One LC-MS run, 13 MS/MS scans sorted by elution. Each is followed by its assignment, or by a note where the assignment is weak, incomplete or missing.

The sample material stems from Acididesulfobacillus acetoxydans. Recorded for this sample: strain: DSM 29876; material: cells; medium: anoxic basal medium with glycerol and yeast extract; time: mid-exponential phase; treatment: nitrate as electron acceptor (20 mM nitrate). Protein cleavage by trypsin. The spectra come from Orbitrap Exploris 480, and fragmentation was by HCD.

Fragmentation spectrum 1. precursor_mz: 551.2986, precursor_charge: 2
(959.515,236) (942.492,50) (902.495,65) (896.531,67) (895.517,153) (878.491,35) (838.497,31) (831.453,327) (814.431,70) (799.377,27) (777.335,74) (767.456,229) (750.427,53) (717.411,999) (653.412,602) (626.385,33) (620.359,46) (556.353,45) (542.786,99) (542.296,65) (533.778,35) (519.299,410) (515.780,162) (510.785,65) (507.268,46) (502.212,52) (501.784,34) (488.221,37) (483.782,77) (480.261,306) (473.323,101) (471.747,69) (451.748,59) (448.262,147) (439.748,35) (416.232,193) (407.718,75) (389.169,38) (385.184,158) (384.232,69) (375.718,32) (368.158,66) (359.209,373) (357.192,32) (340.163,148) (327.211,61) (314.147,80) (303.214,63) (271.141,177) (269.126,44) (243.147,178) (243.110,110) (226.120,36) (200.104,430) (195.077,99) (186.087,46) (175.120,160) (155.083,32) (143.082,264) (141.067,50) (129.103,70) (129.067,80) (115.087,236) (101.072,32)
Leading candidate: AAGANPM(ox)GIKR
Confidence in the match: 99%
Monoisotopic mass: 1100.5761 Da | Bonds covered: 9 of 10 | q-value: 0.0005
Identified fragments: 717.411: y(6)+; 653.412: y(6)-CH4SO+; 200.104: b(3)+; 519.299: p-CH4SO++; 359.209: y(6)++; 831.453: y(7)+; 480.261: y(9)++; 143.082: b(2)+; 115.087: a(2)+; 959.515: y(9)+; 767.456: y(7)-CH4SO+; 416.232: y(7)++; 243.147: a(4)+; 271.141: b(4)+; 515.780: y(10)++; 175.120: y(1)+; 385.184: b(5)+; 895.517: y(9)-CH4SO+; 340.163: GANP internal; 448.262: y(9)-CH4SO++; 243.110: GAN internal; 473.323: y(4)+; 542.786: p-NH3++; 314.147: AGAN internal; 129.067: AG internal; 483.782: y(10)-CH4SO++; 407.718: y(7)-NH3++; 814.431: y(7)-NH3+; 471.747: y(9)-NH3++; 384.232: y(7)-CH4SO++; 368.158: b(5)-NH3+; 542.296: p-H2O++; 902.495: y(8)+; 303.214: y(2)+; 327.211: y(6)-CH4SO++; 451.748: y(8)++; 942.492: y(9)-NH3+; 186.087: AN internal; 620.359: y(5)+; 507.268: y(10)-NH3++; 101.072: AG-CO internal; 357.192: a(5)+; 838.497: y(8)-CH4SO+; 799.377: b(9)+

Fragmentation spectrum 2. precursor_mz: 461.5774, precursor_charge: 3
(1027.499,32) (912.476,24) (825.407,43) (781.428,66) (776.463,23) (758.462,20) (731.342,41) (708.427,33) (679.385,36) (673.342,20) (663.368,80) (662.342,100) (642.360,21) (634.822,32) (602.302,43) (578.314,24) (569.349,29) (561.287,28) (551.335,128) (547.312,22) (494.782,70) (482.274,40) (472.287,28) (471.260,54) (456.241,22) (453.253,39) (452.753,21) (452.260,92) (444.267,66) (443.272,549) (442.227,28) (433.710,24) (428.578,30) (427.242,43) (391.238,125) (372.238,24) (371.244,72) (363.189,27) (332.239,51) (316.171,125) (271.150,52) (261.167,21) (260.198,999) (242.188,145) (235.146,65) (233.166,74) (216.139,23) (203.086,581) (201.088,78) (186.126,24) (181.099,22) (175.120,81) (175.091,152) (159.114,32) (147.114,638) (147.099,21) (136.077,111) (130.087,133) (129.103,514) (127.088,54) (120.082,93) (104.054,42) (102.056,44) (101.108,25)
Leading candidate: KAGVDMET(-h2o)PTPVR
Confidence in the match: 25%
Could also be: KAGVDMETPT(-h2o)PVR - 10%
The doubt is over which residue is modified.
Identified fragments (top candidate): 551.335: y(5)-H2O+; 120.082: b(3)-H2O++; 175.120: y(1)+; 371.244: y(3)+; 781.428: y(7)+; 471.260: b(5)+; 102.056: E immonium; 602.302: b(6)+; 104.054: M immonium; 731.342: b(7)+; 453.253: b(5)-H2O+; 1027.499: y(9)+; 569.349: y(5)+; 472.287: y(4)+; 101.108: a(1)+; 186.126: y(3)++; 912.476: y(8)+

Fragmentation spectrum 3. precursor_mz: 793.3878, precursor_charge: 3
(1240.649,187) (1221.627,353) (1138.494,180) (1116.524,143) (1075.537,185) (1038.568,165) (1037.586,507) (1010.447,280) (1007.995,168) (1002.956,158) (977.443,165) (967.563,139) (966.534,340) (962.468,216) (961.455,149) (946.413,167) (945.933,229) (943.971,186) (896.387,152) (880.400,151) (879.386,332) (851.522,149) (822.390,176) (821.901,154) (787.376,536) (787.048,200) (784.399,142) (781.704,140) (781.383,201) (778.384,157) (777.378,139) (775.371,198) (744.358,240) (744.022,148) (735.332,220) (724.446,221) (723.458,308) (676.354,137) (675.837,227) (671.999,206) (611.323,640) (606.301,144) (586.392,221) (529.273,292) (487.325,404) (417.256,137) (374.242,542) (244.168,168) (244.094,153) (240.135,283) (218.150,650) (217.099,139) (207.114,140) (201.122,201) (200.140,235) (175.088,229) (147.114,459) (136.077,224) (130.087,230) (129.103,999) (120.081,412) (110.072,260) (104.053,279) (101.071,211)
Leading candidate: FSEKNESGM(ox)QWADQHVIGVAK via the M+1 peak
Confidence in the match: 90%
Monoisotopic mass: 2376.1168 Da | Bonds covered: 15 of 20
Identified fragments: 129.103: y(1)-H2O+; 218.150: y(2)+; 374.242: y(4)+; 787.376: p-NH3+++; 1037.586: y(10)+; 147.114: y(1)+; 120.081: F immonium; 487.325: y(5)+; 966.534: y(9)+; 879.386: b(8)+; 723.458: y(7)+; 104.053: M immonium; 110.072: H immonium; 744.358: y(20)+++ isotope; 200.140: y(2)-H2O+; 130.087: y(1)-NH3+; 586.392: y(6)+; 735.332: b(6)+; 101.071: Q immonium; 671.999: y(18)+++; 201.122: y(2)-NH3+; 787.048: p-H2O+++; 244.168: y(5)++; 778.384: y(14)++; 821.901: y(15)++; 244.094: NE internal; 896.387: b(15)++; 851.522: y(8)+; 744.022: y(20)+++; 207.114: a(2)+; 217.099: b(2)-H2O+; 676.354: y(12)++

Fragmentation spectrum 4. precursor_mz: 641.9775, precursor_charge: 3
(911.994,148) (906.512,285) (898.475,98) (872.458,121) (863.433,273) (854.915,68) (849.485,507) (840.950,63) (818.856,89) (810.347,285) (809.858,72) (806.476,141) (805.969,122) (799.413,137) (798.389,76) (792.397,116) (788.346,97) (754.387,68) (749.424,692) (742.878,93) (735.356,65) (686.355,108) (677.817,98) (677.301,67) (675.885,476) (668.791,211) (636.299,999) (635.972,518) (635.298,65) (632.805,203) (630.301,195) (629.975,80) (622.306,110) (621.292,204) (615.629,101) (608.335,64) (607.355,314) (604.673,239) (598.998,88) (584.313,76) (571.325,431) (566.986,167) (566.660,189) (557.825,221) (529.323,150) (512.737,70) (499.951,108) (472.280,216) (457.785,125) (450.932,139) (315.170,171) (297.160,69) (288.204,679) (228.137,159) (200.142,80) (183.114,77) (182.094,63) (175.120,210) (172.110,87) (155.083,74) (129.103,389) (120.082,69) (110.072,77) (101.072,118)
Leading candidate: QAEVEKETVSVDPADLR, carrying a potassium ion in place of a proton (+37.956 Da) at an undetermined site
Confidence in the match: 40%
Identified fragments: 636.299: p-NH3+++; 288.204: y(2)+; 635.972: p-H2O+++; 571.325: y(5)+; 810.347: b(15)-NH3++; 668.791: b(12)-NH3++; 175.120: y(1)+; 872.458: y(8)+; 101.072: a(1)+; 686.355: y(6)+; 818.856: b(15)++; 172.110: a(2)+; 798.389: y(14)++; 809.858: b(15)-H2O++; 677.301: b(12)++; 182.094: b(2)-H2O+

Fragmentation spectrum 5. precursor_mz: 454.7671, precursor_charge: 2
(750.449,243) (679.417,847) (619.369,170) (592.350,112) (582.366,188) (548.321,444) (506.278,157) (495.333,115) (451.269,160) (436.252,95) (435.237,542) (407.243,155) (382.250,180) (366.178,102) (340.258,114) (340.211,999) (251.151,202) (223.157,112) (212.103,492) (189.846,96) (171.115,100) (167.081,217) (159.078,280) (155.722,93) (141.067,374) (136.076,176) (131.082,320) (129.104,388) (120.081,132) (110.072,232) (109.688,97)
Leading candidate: ASAPSLHIL
Confidence in the match: 99%
Monoisotopic mass: 907.5127 Da | Bonds covered: 5 of 8 | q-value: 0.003
Identified fragments: 340.211: y(6)++; 679.417: y(6)+; 435.237: PSLH internal; 212.103: b(3)-H2O+; 548.321: PSLHI internal; 141.067: b(2)-H2O+; 131.082: a(2)+; 159.078: b(2)+; 750.449: y(7)+; 110.072: H immonium; 251.151: LH internal; 582.366: y(5)+; 382.250: y(3)+; 451.269: SLHI internal; 495.333: y(4)+; 223.157: LH-CO internal

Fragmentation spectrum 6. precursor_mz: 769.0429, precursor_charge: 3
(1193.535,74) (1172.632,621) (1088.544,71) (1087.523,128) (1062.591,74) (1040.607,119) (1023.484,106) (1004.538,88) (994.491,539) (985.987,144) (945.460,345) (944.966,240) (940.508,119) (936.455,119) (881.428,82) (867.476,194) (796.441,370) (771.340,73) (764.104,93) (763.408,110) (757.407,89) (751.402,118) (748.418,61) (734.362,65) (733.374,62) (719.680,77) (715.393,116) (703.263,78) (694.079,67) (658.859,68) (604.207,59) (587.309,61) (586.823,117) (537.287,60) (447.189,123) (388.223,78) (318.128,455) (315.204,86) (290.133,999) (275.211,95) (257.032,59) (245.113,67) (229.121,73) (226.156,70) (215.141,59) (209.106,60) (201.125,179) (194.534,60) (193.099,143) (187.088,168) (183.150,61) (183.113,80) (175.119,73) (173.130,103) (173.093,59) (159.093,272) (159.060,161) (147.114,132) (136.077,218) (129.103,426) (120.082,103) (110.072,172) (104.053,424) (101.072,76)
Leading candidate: MWVN(-nh3)DYNNLPAHAPFGGYKK
Confidence in the match: 55%
Could also be: MWVNDYN(-nh3)NLPAHAPFGGYKK - 10%; MWVNDYNN(-nh3)LPAHAPFGGYKK - 10%
The doubt is over which residue is modified.
Identified fragments (top candidate): 290.133: a(2)+; 1172.632: y(11)+; 994.491: y(18)++; 318.128: b(2)+; 129.103: y(1)-H2O+; 104.053: M immonium; 796.441: y(7)+; 945.460: y(17)++ isotope; 159.093: W immonium; 944.966: y(17)++; 136.077: Y immonium; 867.476: y(8)+; 110.072: H immonium; 985.987: y(18)-NH3++; 147.114: y(1)+; 1087.523: y(19)++; 936.455: y(17)-NH3++; 586.823: y(11)++; 120.082: F immonium; 275.211: y(2)+; 757.407: y(14)++; 1004.538: y(9)+; 209.106: AH internal

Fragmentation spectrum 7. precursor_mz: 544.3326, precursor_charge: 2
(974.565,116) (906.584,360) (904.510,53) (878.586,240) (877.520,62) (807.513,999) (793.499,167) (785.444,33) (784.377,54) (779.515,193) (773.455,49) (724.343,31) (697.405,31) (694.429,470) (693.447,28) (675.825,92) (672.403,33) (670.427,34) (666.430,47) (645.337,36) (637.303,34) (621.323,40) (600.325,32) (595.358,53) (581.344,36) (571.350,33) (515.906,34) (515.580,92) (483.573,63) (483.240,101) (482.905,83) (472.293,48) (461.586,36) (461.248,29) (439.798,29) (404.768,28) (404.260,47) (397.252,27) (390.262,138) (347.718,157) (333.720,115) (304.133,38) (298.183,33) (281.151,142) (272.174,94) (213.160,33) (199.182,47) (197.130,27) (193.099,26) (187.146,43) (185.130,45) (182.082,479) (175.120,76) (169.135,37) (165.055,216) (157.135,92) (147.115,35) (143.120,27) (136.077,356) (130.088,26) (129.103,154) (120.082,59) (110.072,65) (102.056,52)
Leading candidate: LPIRDVLVY
Confidence in the match: 99%
Monoisotopic mass: 1086.6437 Da | Bonds covered: 6 of 8 | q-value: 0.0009
Identified fragments: 807.513: b(7)+; 182.082: y(1)+; 694.429: b(6)+; 906.584: b(8)+; 136.077: Y immonium; 878.586: a(8)+; 779.515: a(7)+; 347.718: b(6)++; 281.151: y(2)+; 974.565: y(8)+; 877.520: y(7)+; 595.358: b(5)+; 666.430: a(6)+; 404.260: b(7)++; 581.344: PIRDV internal; 213.160: VL internal; 298.183: b(5)++

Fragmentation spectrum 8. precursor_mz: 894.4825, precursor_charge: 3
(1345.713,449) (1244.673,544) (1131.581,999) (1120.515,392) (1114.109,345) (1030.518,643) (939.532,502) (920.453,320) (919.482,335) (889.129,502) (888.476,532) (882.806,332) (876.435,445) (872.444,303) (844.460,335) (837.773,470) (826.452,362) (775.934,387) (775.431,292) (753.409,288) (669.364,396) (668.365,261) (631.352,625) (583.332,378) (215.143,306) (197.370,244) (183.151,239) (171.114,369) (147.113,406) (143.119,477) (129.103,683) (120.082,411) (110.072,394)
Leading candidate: GIFHKDKLPNGQTLTDANVGQWIK via the M+1 peak
Confidence in the match: 75%
Could also be: GIFHKDKLPN(deam)GQTLTDANVGQWIK - 15%
A deamidated peptide is hard to tell from a heavier isotope of the unmodified one.
Identified fragments (top candidate): 1131.581: y(10)+; 129.103: y(1)-H2O+; 1030.518: y(9)+; 631.352: y(5)+; 1244.673: y(11)+; 888.476: p-NH3+++; 939.532: b(8)+; 143.119: a(2)+; 1345.713: y(12)+; 120.082: F immonium; 147.113: y(1)+; 110.072: H immonium; 775.934: b(14)++ isotope; 583.332: b(5)+; 171.114: b(2)+; 826.452: b(7)+; 919.482: y(17)-NH3++; 844.460: y(7)+; 775.431: b(14)++; 668.365: b(12)++

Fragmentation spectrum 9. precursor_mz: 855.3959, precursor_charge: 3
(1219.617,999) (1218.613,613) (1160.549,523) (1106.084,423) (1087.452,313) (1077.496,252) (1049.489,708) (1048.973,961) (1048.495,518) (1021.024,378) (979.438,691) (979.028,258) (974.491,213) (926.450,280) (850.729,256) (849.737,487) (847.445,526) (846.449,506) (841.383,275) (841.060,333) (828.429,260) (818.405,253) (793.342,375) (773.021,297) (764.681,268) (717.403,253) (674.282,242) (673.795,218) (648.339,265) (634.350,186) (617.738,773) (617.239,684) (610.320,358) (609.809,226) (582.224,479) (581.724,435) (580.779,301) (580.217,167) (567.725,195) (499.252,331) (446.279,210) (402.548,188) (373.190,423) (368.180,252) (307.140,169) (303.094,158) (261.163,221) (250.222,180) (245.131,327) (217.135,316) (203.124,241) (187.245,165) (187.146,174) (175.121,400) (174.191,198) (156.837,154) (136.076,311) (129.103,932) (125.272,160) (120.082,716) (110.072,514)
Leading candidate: MVHTPWNEEAIPFQEAAEIGTR with a potassium ion in place of a proton (+37.956 Da); the site is not settled
Confidence in the match: 40%
Identified fragments: 617.738: b(10)++ isotope; 120.082: F immonium; 617.239: b(10)++; 1218.613: y(11)+; 1048.495: y(18)++; 110.072: H immonium; 846.449: y(8)+; 849.737: p-NH3+++; 582.224: b(9)++ isotope; 581.724: b(9)++; 373.190: PFQ internal; 175.121: y(1)+; 841.383: y(15)-NH3++; 828.429: y(8)-H2O+; 717.403: y(7)+; 368.180: b(3)+; 203.124: a(2)+; 609.809: y(11)++; 673.795: b(11)++; 974.491: y(9)+; 446.279: y(4)+

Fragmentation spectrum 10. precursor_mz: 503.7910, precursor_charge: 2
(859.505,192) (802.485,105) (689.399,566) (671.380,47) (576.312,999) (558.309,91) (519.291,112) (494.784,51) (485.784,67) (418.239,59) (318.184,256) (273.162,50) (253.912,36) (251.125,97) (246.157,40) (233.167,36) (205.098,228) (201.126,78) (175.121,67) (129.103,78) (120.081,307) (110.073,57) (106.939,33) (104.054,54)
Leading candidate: FGLLGTTAAR
Confidence in the match: 99%
Monoisotopic mass: 1005.5607 Da | Bonds covered: 8 of 9 | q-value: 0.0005
Identified fragments: 576.312: y(6)+; 689.399: y(7)+; 120.081: F immonium; 318.184: b(3)+; 205.098: b(2)+; 859.505: y(9)+; 519.291: y(5)+; 802.485: y(8)+; 558.309: y(6)-H2O+; 175.121: y(1)+; 418.239: y(4)+; 494.784: p-H2O++; 671.380: y(7)-H2O+; 246.157: y(2)+

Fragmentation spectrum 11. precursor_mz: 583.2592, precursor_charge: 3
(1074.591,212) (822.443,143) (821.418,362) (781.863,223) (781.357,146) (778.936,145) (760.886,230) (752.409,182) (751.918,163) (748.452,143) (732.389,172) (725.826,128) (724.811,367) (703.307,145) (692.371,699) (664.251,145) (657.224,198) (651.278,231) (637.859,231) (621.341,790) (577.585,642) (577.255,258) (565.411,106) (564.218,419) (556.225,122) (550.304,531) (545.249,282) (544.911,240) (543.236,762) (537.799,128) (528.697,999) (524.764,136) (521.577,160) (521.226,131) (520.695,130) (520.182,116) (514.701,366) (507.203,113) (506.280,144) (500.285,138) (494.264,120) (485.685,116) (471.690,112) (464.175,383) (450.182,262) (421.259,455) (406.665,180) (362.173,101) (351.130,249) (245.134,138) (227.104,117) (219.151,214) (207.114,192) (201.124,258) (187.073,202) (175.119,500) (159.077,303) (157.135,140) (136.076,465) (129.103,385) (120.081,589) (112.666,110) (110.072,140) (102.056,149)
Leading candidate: DALFTDPEEAAEFVR with a calcium ion in place of two protons (+37.947 Da); the site is not settled
Confidence in the match: 90%
Identified fragments: 621.341: y(5)+; 543.236: y(9)++; 692.371: y(6)+; 577.585: p-NH3+++; 120.081: F immonium; 550.304: y(4)+; 175.119: y(1)+; 421.259: y(3)+; 724.811: y(12)++; 821.418: y(7)+; 159.077: a(2)+; 577.255: p-H2O+++; 651.278: y(11)++; 781.863: y(13)++ isotope; 187.073: b(2)+; 102.056: E immonium; 781.357: y(13)++

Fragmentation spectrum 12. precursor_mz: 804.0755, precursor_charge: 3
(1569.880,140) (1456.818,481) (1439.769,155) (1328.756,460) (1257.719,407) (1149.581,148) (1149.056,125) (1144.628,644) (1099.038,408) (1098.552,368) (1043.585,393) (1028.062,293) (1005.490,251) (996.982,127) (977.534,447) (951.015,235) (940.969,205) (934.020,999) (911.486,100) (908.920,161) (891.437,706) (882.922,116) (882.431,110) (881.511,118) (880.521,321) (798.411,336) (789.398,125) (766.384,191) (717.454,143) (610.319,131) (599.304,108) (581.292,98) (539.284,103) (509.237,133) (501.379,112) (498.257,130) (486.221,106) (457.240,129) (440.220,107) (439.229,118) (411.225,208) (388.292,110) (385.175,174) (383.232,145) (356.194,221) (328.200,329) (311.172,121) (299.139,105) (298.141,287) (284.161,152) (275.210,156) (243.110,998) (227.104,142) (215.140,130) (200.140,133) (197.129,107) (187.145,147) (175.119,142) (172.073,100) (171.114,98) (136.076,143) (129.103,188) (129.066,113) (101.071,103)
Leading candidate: LTSVEVPIPVNFGPAFEGETIR, carrying a calcium ion in place of two protons (+37.947 Da) at an undetermined site
Confidence in the match: 40%
Identified fragments: 891.437: y(16)++; 1098.552: y(20)++; 798.411: p-NH3+++; 1005.490: y(18)++; 940.969: y(17)++; 766.384: y(21)+++; 284.161: b(3)-H2O+; 187.145: a(2)+; 383.232: b(4)-H2O+; 175.119: y(1)+; 215.140: b(2)+; 996.982: y(18)-NH3++; 1149.056: y(21)++; 311.172: PVN internal; 882.922: y(16)-NH3++; 882.431: y(16)-H2O++; 197.129: b(2)-H2O+

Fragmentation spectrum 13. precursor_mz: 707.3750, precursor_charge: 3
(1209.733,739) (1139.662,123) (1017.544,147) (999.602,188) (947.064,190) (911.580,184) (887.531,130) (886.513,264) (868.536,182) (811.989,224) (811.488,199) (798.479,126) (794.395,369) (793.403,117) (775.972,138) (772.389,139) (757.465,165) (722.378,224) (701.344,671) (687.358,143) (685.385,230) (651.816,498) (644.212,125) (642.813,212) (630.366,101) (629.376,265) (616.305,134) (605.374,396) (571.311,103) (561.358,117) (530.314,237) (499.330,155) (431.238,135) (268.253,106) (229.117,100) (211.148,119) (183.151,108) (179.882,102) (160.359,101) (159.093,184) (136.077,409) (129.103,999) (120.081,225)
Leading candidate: unknown